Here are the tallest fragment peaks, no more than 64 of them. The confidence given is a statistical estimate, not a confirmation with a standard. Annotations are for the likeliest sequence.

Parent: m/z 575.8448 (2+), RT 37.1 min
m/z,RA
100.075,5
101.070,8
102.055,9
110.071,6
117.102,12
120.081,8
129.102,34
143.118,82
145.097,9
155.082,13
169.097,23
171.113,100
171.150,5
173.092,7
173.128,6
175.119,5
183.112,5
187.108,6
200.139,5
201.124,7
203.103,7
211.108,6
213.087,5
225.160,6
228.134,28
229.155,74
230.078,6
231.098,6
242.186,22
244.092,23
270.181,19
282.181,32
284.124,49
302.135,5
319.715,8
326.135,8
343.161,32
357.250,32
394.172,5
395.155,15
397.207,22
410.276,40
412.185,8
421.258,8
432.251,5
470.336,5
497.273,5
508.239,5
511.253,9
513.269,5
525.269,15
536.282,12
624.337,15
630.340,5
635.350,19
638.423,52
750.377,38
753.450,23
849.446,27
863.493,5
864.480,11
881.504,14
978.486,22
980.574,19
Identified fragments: 229.155 [y(2)] | 357.250 [y(3)] | 470.336 [y(4)] | 638.423 [y(6)] | 319.715 [y(6)^2] | 753.450 [y(7)] | 881.504 [y(8)] | 980.574 [y(9)] | 171.113 [b(2)] | 270.181 [b(3)] | 513.269 [b(5)] | 863.493 [y(8)-H2O] | 864.480 [y(8)-NH3] | 432.251 [y(8)-H2O^2] | 143.118 [a(2)] | 242.186 [a(3)] | 169.097 [internal PA] | 200.139 [internal VQ-CO] | 213.087 [internal DP] | 228.134 [internal VQ] | 244.092 [internal QD] | 282.181 [internal PAL] | 284.124 [internal DPA] | 343.161 [internal VQD] | 397.207 [internal DPAL] | 410.276 [internal PALK] | 412.185 [internal QDPA] | 101.070 [imm(Q)]
Assignment: AVVQDPALKPL - 99%
Calculated monoisotopic mass: 1149.6758 Da; Error: -0.6 ppm; Bonds covered: 7 of 10; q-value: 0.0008; From protein: Carbonic anhydrase 2 (CA2, P00921); Location: 37-47; Neutral mass: 1149.675 Da; Peptide ends: one end was not made by the enzyme; Order taken from the database: A1-V2, P6-A7, P10-L11

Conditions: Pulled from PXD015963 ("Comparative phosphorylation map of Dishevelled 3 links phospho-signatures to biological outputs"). The specimen is from Homo sapiens. Recorded for this sample: strain: HEK293T; material: cells, anti-FLAG immunoprecipitate (DVL3 gel band); genotype: FLAG-DVL3 overexpression; treatment: PKCδ co-expression; extract: unenriched digest. The proteins were cleaved with trypsin. Spectra from LTQ Orbitrap Elite, fragmentation method HCD.